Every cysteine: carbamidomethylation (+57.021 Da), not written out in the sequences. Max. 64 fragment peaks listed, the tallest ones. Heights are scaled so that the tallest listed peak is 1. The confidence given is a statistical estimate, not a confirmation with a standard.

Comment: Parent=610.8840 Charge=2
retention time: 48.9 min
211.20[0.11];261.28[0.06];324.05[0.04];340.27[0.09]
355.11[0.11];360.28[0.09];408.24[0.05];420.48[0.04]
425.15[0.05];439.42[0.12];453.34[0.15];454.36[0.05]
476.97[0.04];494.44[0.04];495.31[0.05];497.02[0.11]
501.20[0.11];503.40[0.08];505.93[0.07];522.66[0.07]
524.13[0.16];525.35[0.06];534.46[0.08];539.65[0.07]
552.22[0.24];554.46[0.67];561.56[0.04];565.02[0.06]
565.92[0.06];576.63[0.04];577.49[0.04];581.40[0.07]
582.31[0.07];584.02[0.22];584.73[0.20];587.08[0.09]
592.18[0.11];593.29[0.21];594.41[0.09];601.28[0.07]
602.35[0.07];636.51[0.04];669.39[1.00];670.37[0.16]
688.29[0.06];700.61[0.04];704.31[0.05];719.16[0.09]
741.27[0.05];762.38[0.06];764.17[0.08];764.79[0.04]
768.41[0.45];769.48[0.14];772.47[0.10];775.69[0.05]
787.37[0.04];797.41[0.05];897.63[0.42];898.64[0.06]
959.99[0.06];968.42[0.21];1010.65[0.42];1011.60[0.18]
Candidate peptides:
* LPLEVPIVVGGK 0.99
Calculated monoisotopic mass: 1219.7540 Da
Backbone bonds with an ion: 8 of 11
Observed mass: 1219.753 Da
Order not fixed by the main ion series: P6-I7, G10-K12
Fragment assignments: 669.39 = y7, 554.46 = y11^2+, 768.41 = y8, 897.63 = y9, 1010.65 = y10, 1011.60 = y10 M+1, 670.37 = y7 M+1, 453.34 = b4, 769.48 = y8 M+1, 211.20 = b2, 497.02 = y10-H2O^2+, 360.28 = y4, 534.46 = b5-H2O, 505.93 = y10^2+, 261.28 = y3, 762.38 = b7, 898.64 = y9 M+1, 454.36 = b4 M+1

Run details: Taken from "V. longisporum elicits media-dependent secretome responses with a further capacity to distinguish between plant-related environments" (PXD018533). The sample material stems from Verticillium longisporum. Sample conditions: strain: Vl43; material: culture supernatant (exoproteome); medium: simulated xylem medium; time: 4 days in test medium after 4 days pre-culture. Proteins were proteolysed with trypsin. Precursors were fragmented using CID; instrument: LTQ Orbitrap Velos. MS2 resolution: low (0.5 m/z tolerance).